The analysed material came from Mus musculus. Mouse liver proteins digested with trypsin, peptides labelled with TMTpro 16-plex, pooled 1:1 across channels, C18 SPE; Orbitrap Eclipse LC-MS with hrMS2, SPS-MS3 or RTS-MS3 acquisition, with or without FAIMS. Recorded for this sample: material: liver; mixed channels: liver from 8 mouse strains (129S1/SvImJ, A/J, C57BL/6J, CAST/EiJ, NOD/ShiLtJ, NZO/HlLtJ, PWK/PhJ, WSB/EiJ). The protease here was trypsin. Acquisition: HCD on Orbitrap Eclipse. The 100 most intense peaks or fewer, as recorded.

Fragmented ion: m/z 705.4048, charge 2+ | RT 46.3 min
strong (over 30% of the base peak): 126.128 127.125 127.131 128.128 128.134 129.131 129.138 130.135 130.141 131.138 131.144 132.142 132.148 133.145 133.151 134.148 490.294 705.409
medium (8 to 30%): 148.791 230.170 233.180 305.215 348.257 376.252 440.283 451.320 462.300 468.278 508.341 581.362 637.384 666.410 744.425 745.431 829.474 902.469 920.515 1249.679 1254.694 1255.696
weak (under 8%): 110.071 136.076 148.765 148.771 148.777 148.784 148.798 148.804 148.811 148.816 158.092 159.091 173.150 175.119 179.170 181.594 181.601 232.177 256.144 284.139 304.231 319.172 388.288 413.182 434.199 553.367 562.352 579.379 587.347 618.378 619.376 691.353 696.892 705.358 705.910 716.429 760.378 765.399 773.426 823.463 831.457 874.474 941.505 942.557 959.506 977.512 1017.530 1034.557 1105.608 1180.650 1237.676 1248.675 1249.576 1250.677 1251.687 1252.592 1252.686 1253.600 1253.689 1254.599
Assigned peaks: y1 = 451.320, y2 = 508.341, y3 = 637.384, y4 = 823.463, y5 = 920.515, y6 = 1034.557, b1 = 376.252, b2 = 490.294, b3 = 587.347, b4 = 773.426, b5 = 902.469, y3-H2O = 619.376, y6-NH3 = 1017.530, a1 = 348.257, a2 = 462.300, a4 = 745.431, a5 = 874.474, precursor-NH3²⁺ = 696.892, precursor²⁺ = 705.409, int. PWE = 413.182, Imm-W = 159.091, tag ion = 305.215, tag reporter = 126.128, tag reporter = 127.125, tag reporter = 127.131, tag reporter = 128.128, tag reporter = 128.134, tag reporter = 129.131, tag reporter = 129.138, tag reporter = 130.135, tag reporter = 130.141, tag reporter = 131.138, tag reporter = 131.144, tag reporter = 132.142, tag reporter = 132.148, tag reporter = 133.145, tag reporter = 133.151, tag reporter = 134.148, precursor²⁺ M+1 = 705.910
Proposed peptide: [+304.2071]-ANPWEGK[+304.2071] (99%)
Modified residues: a TMTpro tag on the N-terminus and a TMTpro tag on K7
Molecular formula: C52[13C]14H102N12[15N]4O17
Theoretical neutral mass: 1408.7960 Da
Mass error: -0.7 ppm
Source protein: Aflatoxin B1 aldehyde reductase member 2 (Akr7a2, Q8CG76)
Taxon: Mus musculus
Order not shown by the fragments: none